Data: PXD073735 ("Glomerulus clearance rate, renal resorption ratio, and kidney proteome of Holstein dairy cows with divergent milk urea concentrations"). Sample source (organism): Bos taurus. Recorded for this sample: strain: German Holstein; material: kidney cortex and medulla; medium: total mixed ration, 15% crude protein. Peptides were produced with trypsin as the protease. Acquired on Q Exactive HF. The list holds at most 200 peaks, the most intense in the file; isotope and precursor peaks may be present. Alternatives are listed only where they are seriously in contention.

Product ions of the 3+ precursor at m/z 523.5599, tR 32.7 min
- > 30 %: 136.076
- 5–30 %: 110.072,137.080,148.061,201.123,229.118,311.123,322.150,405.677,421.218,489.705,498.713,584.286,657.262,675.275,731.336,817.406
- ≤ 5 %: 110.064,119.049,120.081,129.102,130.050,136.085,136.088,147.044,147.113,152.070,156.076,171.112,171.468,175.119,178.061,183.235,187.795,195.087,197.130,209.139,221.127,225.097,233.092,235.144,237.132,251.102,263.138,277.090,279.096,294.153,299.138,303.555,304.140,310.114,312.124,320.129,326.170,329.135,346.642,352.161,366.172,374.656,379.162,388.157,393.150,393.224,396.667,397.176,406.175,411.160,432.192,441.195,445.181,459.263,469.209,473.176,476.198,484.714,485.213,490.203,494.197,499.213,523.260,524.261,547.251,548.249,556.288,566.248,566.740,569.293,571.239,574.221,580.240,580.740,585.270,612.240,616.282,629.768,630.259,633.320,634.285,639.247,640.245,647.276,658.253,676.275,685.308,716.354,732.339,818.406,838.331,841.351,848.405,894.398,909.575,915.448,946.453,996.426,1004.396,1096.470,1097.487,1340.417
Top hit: YDGHTTYPSHVYE, 0.99
Mods: none
Theoretical neutral mass: 1567.6579 Da
Precursor error: -0.0 ppm
Matched intensity: 59%
Bond coverage: 10 of 12
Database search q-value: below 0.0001
Protein match: Flavin reductase (NADPH) (BLVRB, P52556)
Protein's organism: Bos taurus
Neutral mass: 1567.658 Da
Fragment annotation:
110.072 → imm H
130.050 → y1-H2O
136.076 → imm Y
137.080 → imm Y 13C
148.061 → y1
195.087 → GH internal
209.139 → HV-CO internal
225.097 → SH internal
235.144 → VY-CO internal
237.132 → HV internal
251.102 → a2
263.138 → VY internal
279.096 → b2
304.140 → PSH-H2O internal
310.114 → DGH internal
311.123 → y2
312.124 → y2 13C
322.150 → PSH internal
329.135 → b6-H2O 2+
366.172 → y6 2+
411.160 → DGHT internal
421.218 → PSHV internal
445.181 → a4
473.176 → b4
485.213 → YPSH internal
547.251 → y4
571.239 → b10-H2O 2+
574.221 → b5
580.240 → b10 2+
580.740 → b10 2+ 13C
616.282 → y5-H2O
629.768 → b11 2+
634.285 → y5
647.276 → a6
657.262 → b6-H2O
675.275 → b6
676.275 → b6 13C
731.336 → y6
732.339 → y6 13C
838.331 → b7
894.398 → y7
1004.396 → b9-H2O